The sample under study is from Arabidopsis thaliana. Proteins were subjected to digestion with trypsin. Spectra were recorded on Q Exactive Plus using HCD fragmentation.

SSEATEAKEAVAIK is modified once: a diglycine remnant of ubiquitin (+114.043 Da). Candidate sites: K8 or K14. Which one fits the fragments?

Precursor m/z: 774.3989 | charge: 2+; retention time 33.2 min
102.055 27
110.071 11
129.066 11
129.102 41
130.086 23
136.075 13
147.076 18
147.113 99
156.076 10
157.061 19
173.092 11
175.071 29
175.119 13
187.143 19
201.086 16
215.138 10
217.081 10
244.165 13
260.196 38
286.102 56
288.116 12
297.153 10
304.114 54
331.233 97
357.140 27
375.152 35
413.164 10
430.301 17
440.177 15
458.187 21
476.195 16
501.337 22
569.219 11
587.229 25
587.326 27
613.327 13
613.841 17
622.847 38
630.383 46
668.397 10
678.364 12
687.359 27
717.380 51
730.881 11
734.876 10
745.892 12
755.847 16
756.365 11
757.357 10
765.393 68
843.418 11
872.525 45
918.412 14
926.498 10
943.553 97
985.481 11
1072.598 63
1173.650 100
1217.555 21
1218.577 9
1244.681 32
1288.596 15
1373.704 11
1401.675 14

Position of the modification: K8. Written out: SSEATEAK(gg)EAVAIK. Judged by y1+ at 147.113, y3+ at 331.233 and y6+ at 630.383, the fit is to K8 and not to K14.

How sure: 0.99
Explained peaks:
102.055 Imm-E
129.102 y1-H2O+
130.086 y1-NH3+
147.076 a2+
147.113 y1+
157.061 b2-H2O+
173.092 internal AT
175.071 b2+
201.086 internal EA
217.081 internal SE
260.196 y2+
286.102 b3-H2O+
288.116 internal SEA
304.114 b3+
331.233 y3+
357.140 b4-H2O+
375.152 b4+
430.301 y4+
458.187 b5-H2O+
476.195 b5+
501.337 y5+
587.229 b6-H2O+
587.326 y10++
613.841 y11-H2O++
622.847 y11++
630.383 y6+
678.364 y12-H2O++
687.359 y12++
730.881 y13++
765.393 p-H2O++
872.525 y7+
918.412 b8+
943.553 y8+
1072.598 y9+
1173.650 y10+
1217.555 b11+
1244.681 y11+
1288.596 b12+
1401.675 b13+